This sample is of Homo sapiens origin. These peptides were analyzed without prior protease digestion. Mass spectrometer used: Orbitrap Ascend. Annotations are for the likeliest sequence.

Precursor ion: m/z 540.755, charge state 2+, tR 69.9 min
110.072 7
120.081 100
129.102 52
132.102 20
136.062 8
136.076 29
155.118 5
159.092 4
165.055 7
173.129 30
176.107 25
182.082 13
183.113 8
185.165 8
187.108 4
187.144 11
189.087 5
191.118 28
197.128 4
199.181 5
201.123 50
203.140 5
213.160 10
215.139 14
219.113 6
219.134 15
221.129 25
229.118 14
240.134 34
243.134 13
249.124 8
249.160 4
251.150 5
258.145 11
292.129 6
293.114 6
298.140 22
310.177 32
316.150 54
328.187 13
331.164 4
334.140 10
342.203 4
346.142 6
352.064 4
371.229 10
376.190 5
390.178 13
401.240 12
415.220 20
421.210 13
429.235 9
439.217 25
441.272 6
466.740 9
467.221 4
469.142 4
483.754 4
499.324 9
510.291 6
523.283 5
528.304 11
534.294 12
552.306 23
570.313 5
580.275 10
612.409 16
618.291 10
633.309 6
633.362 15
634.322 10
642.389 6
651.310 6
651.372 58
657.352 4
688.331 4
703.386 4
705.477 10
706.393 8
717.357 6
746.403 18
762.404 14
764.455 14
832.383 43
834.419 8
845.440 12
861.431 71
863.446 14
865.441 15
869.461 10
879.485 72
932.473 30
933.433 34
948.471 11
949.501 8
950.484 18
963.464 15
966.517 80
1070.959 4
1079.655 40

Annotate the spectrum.
y1: 182.082
y3: 390.178
y5: 618.291
y6: 717.357
y7: 832.383
y8: 933.433
y8²⁺: 467.221
b2: 249.124
b3-H2O: 346.142
a2: 221.129
immonium H: 110.072
immonium F: 120.081
immonium Y: 136.076

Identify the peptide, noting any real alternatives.
1. FTDVDLHAY (prob. 99%)
Likely co-fragmented peptide: KEYLVETSL, charge 2, m/z 541.29; its peaks: y1 132.102, y2 219.134, b2 258.145, b3 421.210, b4 534.294, b5 633.362, b6 762.404, b8 950.484